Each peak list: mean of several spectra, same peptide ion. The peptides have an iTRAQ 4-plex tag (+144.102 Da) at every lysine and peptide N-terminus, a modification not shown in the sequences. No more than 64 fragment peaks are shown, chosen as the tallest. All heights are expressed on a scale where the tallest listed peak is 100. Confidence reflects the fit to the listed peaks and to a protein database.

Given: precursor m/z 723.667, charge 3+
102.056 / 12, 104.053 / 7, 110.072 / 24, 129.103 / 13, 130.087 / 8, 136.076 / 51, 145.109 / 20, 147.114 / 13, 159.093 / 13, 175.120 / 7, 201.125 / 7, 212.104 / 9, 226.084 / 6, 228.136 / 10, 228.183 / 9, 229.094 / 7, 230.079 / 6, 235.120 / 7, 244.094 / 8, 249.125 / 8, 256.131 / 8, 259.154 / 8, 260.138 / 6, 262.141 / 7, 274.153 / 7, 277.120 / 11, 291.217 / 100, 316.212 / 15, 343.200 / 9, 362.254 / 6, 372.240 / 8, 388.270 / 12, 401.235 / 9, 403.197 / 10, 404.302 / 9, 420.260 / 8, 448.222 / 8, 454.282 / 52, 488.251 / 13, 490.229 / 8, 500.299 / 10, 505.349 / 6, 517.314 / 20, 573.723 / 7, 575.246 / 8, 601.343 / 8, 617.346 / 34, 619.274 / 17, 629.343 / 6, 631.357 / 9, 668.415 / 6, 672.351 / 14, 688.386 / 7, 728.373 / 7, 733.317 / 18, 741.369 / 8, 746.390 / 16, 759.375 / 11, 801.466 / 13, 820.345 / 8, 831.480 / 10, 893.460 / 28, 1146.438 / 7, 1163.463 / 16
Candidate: EESENSNNDIFEYYK
Assignment confidence: 99%
Molecular formula: C89[13C]6H137N21[15N]2O35
Backbone bonds with an ion: 12 of 14
Order not fixed by the main ion series: N7-D9
Peak labels:
291.217  y1
454.282  y2
136.076  imm Y
617.346  y3
893.460  y5
145.109  whole tag
733.317  b5
619.274  b4
1163.463  b9
746.390  y4
102.056  imm E
277.120  int. FE
403.197  b2
490.229  b3
244.094  int. EN
249.125  int. FE-CO
820.345  b6
274.153  b1
1146.438  b9-NH3
229.094  int. NN
728.373  y4-H2O
230.079  int. ND
226.084  int. EN-H2O

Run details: Species of origin: Plasmodium falciparum. Precursor fragmentation: HCD.